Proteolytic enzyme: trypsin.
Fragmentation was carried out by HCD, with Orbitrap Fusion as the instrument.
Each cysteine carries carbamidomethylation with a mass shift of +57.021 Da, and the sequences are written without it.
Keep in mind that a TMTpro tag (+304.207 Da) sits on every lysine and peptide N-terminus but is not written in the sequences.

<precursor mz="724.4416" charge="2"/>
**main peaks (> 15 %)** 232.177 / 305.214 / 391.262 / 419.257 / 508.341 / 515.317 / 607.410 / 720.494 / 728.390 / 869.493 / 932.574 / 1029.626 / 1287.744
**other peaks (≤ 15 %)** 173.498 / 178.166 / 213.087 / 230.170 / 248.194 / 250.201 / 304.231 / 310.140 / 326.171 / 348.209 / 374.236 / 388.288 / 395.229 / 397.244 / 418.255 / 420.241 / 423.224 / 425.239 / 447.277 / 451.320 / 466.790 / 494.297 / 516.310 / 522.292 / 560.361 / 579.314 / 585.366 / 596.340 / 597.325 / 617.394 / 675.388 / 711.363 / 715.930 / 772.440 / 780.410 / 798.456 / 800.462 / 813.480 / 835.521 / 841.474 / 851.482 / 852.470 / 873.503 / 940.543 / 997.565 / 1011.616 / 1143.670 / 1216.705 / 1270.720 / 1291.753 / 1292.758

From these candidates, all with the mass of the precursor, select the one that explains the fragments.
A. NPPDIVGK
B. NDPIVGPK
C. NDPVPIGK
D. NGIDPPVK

Option A. Totals of matched b and y ions: 15 for A, 5 for B, 7 for C and 5 for D.

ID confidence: near certain
Matched peaks: b1 (419.26), y7 (1029.63), y2 (508.34), y7(2+) (515.32), y3 (607.41), a1 (391.26), b4 (728.39), y4 (720.49), y6 (932.57), tag ion (305.21), int(PPDIV) (522.29), int(PPDI) (423.22), y1 (451.32), int(PPD) (310.14), b2 (516.31), b5 (841.47), y5 (835.52), int(PDI) (326.17), int(PD) (213.09), b6 (940.54), precursor-17(2+) (715.93), y6(2+) (466.79), y7-18 (1011.62), int(PPDIVG) (579.31), int(PDIV) (425.24), b3-17 (596.34), b4-17 (711.36), b7 (997.57), a3 (585.37), a5 (813.48)